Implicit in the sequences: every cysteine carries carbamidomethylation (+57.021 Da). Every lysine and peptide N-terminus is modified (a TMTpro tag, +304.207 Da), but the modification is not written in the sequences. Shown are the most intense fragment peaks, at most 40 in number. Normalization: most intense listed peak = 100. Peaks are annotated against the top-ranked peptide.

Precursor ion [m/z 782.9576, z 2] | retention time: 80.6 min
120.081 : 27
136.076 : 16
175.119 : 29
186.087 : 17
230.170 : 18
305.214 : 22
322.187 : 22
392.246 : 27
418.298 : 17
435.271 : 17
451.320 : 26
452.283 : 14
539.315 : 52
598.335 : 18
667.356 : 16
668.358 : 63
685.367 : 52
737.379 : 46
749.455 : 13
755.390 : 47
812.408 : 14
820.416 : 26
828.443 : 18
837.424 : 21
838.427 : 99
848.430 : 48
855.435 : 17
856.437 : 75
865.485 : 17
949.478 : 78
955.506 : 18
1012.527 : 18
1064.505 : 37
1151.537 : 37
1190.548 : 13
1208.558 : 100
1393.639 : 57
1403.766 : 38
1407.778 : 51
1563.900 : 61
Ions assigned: {"y1": 451.320, "b1": 418.298, "b4": 749.455, "imm. Y": 136.076, "tag ion": 305.214}
Match: ISMLYMAK (0.70)
Measured neutral mass: 1563.901 Da
Further peaks fit a co-eluting peptide: SFESTVGQGSDTYSYIFR, charge 3, m/z 783.38; its peaks: y1 175.119, y2 322.187, y3 435.271, b2 539.315, y4 598.335, b3 668.358, y5 685.367, b4 755.390, y6 848.430, b5 856.437, y7 949.478, b6 955.506, b7 1012.527, y8 1064.505, y9 1151.537, y10 1208.558, y12 1393.639

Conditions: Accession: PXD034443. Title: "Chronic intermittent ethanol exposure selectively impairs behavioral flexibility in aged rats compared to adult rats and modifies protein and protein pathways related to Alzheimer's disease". Sample species: Rattus norvegicus. Cleaved with trypsin. The peptides were measured on Q Exactive HF.